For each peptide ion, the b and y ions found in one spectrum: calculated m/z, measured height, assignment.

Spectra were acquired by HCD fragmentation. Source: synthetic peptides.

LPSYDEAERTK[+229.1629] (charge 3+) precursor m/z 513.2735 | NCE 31
211.144 | 5.2 <b2>
298.176 | 1.0 <b3>
317.216 | 2.1 <y3++>
376.276 | 5.2 <y1>
417.256 | 4.2 <y5++>
477.323 | 2.1 <y2>
481.777 | 10.4 <y6++>
539.291 | 18.8 <y7++>
620.822 | 30.2 <y8++>
664.338 | 100.0 <y9++>
712.865 | 47.9 <y10++>

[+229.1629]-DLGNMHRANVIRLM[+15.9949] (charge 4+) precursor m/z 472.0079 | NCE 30
166.053 | 5.4 <y1>
279.137 | 5.4 <y2>
345.197 | 51.4 <b1>
351.854 | 8.1 <b7+++>
375.882 | 13.5 <y9+++>
413.547 | 16.2 <b9+++>
419.562 | 10.8 <y10+++>
435.238 | 24.3 <y3>
446.570 | 16.2 <b10+++>
449.226 | 2.7 <b6++>
457.576 | 5.4 <y11+++>
458.281 | 35.1 <b2>
476.583 | 5.4 <y12+++>
494.790 | 32.4 <y8++>
514.278 | 13.5 <y13+++>
515.303 | 54.1 <b3>
536.298 | 10.8 <b12+++>
548.323 | 27.0 <y4>
563.319 | 100.0 <y9++>
573.993 | 2.7 <b13+++>
619.817 | 27.0 <b9++>
628.839 | 29.7 <y10++>
629.346 | 83.8 <b4>
669.351 | 8.1 <b10++>
685.861 | 10.8 <y11++>
714.372 | 5.4 <y12++>
760.386 | 8.1 <b5>

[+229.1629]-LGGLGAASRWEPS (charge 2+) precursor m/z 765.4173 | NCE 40
106.050 | 8.0 <y1>
203.103 | 100.0 <y2>
332.145 | 2.0 <y3>
343.254 | 60.0 <b1>
400.276 | 30.0 <b2>
457.297 | 41.0 <b3>
506.809 | 42.0 <b9++>
570.381 | 30.0 <b4>
599.848 | 6.0 <b10++>
627.403 | 44.0 <b5>
664.370 | 22.0 <b11++>
674.326 | 5.0 <y5>
698.440 | 52.0 <b6>
712.896 | 3.0 <b12++>
761.358 | 5.0 <y6>
769.477 | 29.0 <b7>
832.395 | 3.0 <y7>
856.509 | 16.0 <b8>
903.432 | 3.0 <y8>
960.453 | 11.0 <y9>
1012.610 | 2.0 <b9>
1073.537 | 3.0 <y10>
1130.559 | 5.0 <y11>
1187.580 | 22.0 <y12>